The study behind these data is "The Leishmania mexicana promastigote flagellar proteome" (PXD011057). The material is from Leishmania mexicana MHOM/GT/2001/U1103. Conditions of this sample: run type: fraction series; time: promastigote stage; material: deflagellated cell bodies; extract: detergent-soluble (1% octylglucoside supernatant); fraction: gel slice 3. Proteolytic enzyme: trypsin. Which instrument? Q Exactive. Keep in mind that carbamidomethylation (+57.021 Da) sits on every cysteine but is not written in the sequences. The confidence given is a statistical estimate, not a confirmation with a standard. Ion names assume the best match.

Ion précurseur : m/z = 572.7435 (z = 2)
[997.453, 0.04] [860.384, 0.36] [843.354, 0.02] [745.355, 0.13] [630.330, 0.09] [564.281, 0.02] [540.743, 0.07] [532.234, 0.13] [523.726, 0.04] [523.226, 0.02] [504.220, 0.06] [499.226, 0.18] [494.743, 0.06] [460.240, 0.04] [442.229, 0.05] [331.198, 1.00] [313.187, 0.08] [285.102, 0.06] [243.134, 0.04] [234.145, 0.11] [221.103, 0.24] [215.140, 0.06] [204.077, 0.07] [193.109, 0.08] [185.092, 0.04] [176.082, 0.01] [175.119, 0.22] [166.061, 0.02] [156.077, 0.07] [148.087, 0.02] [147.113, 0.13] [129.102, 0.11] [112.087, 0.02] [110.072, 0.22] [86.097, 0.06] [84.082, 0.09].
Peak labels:
175.119	y1 +R
630.330	y5
745.355	y6 +D
860.384	y7 +D
997.453	y8 +H
499.226	y8++
285.102	b2 +M[+15.9949]H
843.354	y7-NH3
221.103	b2-CH4SO
540.743	p-CH4SO++
110.072	H immonium
112.087	R-NH3 immonium
Sequence: M[+15.9949]HDDNNQVR 0.99
Modifications: oxidation on M1
Calculated mass: 1143.4727 Da
Matched intensity: 41%
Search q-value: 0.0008
Precursor neutral mass: 1143.472 Da
Residues whose order the peaks leave open: N5-V8